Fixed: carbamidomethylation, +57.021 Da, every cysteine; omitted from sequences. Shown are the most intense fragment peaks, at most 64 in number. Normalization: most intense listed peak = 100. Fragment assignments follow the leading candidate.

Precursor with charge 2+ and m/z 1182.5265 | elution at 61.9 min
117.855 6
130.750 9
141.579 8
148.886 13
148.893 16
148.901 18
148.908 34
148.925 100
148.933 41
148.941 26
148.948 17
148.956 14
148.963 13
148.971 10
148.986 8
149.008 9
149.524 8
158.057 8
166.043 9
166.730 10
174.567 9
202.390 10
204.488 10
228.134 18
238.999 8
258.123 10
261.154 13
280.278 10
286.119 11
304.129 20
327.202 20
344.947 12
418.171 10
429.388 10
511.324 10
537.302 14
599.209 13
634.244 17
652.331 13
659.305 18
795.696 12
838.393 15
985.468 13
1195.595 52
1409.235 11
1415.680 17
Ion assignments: 261.154: y2, 537.302: y4, 652.331: y5, 838.393: y7, 985.468: y8, 1195.595: y10, 1415.680: y12, 304.129: b2, 418.171: b3, 634.244: b5, 286.119: b2-H2O, 659.305: int PLFADD
Candidates, best first:
- [Acetyl]-FNNSEWEGYPLFADDYINK (0.85)
Chemical formula: C110H146N24O35
Matched intensity: 28%
Backbone bonds with an ion: 10 of 18
Order taken from the database: F1-N2, S4-E5, W6-E7, G8-Y9, P10-L11, A13-D14, Y16-I17, N18-K19

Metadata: Organism of origin: Prevotella intermedia ATCC 25611 = DSM 20706. Sample details: strain: ATCC 25611. The peptides result from digestion with trypsin. What were the spectra measured on? Orbitrap Fusion Lumos.